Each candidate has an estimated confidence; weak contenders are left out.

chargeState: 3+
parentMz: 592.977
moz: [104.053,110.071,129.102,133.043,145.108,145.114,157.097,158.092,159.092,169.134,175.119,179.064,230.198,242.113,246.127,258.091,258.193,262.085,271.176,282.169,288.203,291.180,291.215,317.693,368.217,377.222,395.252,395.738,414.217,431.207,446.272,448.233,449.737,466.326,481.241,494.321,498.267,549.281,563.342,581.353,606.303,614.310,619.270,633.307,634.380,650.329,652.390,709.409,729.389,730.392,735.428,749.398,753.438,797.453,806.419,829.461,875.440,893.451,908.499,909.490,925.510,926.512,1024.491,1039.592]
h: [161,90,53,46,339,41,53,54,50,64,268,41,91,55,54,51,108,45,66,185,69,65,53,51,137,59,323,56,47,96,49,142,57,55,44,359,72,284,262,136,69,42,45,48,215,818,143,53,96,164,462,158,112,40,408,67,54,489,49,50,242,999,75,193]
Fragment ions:
y1 +R	175.119
y2 +L	288.203
y3 +C(+57.02)	448.233
y4 +T	549.281
y5 +T	650.329
y6 +V	749.398
y7 +G	806.419
y8 +S	893.451
y9 +M	1024.491
b1 +(+144.10)-H	282.169
b2 +L	395.252
b3 +V	494.321
b4 +S	581.353
b4^2	291.180
b5 +A	652.390
b6 +T	753.438
b6^2	377.222
y1-NH3	158.092
y2-NH3	271.176
y3-NH3	431.207
y5-NH3	633.307
y8-H2O	875.440
b4-H2O	563.342
b5-H2O	634.380
b5-H2O^2	317.693
b6-H2O	735.428
b6-H2O^2	368.217
a3	466.326
internal GV-CO	129.102
internal GV	157.097
internal TC(+57.02)	262.085
Imm-M	104.053
Imm-H	110.071
Imm-C(cam)	133.043
whole tag	145.108
Proposed sequence: (+144.10)-HLVSATMSGVTTC(+57.02)LR (secure, 99%)
Bonds covered: 14 of 14
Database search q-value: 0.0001
Precursor neutral mass: 1775.909 Da
Specificity: one end was not made by the enzyme
Order not fixed by the main ion series: none

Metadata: Source organism: Mus musculus. Sample conditions: material: sperm; itraq mix: Cmtm4 knockout and wild type. The digesting enzyme was trypsin. The instrument was Q Exactive.